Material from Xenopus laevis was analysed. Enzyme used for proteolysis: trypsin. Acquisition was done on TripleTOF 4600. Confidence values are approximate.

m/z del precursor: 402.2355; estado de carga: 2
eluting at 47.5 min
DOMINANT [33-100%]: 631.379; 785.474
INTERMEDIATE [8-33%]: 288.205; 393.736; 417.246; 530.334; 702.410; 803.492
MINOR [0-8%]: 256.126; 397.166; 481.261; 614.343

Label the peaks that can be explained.
288.205 [y2], 417.246 [y3], 530.334 [y4], 631.379 [y5], 702.410 [y6], 614.343 [y5-17], 256.126 [b3-18]

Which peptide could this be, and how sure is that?
1) TATIELR 99%

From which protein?
MGC83295 protein (nup205.S, Q642R6), residues 1116 to 1122 (not unique: other genes encoding it, 1).

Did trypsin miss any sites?
No.

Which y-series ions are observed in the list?
y2, y3, y4, y5 and y6.